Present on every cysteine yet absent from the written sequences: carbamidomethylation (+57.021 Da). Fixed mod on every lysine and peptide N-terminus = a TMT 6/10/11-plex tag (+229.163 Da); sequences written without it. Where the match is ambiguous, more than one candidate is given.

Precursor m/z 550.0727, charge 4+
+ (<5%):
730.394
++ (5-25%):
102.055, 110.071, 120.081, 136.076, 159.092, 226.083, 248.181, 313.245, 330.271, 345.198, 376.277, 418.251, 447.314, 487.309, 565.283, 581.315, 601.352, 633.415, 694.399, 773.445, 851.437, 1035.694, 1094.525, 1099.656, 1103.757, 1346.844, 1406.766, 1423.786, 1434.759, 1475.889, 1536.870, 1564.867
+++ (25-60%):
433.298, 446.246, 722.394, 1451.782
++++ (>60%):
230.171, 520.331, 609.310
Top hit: DTYIENEKLISGK (confidence 0.99)
PTMs: only the fixed ones; Formula: C90[13C]12H168N19[15N]3O30; Theoretical neutral mass: 2196.2610 Da; Intensity explained: 86%; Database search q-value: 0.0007; Source protein: Dolichyl-diphosphooligosaccharide--protein glycosyltransferase subunit 1 (RPN1, P04843); Precursor neutral mass: 2196.262 Da; Order not fixed by the main ion series: N6-E7
Fragment ions:
- y1 +K, 376.277
- y2 +G, 433.298
- y3 +S, 520.331
- y4 +I, 633.415
- y6 +KL, 1103.757
- y8 +NE, 1346.844
- y9 +E, 1475.889
- b1 +D, 345.198
- b2 +T, 446.246
- b3 +Y, 609.310
- b4 +I, 722.394
- b5 +E, 851.437
- b7 +NE, 1094.525
- b8 +K, 1451.782
- b9 +L, 1564.867
- b8-NH3, 1434.759
- a2, 418.251
- a3, 581.315
- a4, 694.399
- a8, 1423.786
- a9, 1536.870
- internal EK, 487.309
- internal NEK, 601.352
- internal ENEK, 730.394
- immonium E, 102.055
- immonium Y, 136.076
- cleaved tag, 230.171

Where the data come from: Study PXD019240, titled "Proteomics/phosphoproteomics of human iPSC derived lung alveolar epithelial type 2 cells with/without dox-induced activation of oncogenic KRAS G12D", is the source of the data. The biological material was derived from Homo sapiens. Recorded for this sample: strain: iPSC line with NKX2-1 GFP and SFTPC tdTomato reporters; material: iPSC-derived alveolar epithelial type 2 cells; genotype: doxycycline-inducible KRAS G12D in AAVS1; extract: whole proteome; tmt mix: doxycycline vs vehicle. enzyme=trypsin. For these measurements the instrument was Q Exactive HF-X. Charge deconvolution was applied to those fragments whose charge was readable.